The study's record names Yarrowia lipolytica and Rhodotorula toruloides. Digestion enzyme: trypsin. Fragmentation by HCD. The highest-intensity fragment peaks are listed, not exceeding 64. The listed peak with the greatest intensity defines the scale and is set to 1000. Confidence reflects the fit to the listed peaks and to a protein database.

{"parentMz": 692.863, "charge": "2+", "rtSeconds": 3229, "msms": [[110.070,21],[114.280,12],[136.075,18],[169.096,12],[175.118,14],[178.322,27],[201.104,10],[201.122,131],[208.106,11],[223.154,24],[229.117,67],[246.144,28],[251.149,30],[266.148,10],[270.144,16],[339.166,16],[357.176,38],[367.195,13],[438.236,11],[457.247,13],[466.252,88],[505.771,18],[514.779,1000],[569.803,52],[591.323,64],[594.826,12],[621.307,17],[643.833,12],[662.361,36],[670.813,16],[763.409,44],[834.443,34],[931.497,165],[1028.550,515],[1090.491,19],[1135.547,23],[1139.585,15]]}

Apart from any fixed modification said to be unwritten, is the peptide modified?
No.

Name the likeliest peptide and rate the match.
DLQPPATAPTFAR 99%

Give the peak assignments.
[(175.118, "y1"), (591.323, "y5"), (662.361, "y6"), (763.409, "y7"), (834.443, "y8"), (931.497, "y9"), (466.252, "y9++"), (1028.550, "y10"), (514.779, "y10++"), (229.117, "b2"), (357.176, "b3"), (457.247, "y9-H2O++"), (505.771, "y10-H2O++"), (569.803, "y11-H2O++"), (339.166, "b3-H2O"), (201.122, "a2"), (169.096, "PA internal"), (266.148, "PPA internal"), (270.144, "PAT internal"), (367.195, "PPAT internal"), (438.236, "PPATA internal")]

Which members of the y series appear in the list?
y1, y5, y6, y7, y8, y9 and y10.

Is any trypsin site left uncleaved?
Count: 0.

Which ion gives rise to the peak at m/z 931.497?
That's y9 at m/z 931.497, in other words the last 9 residues (PATAPTFAR), charge 1+.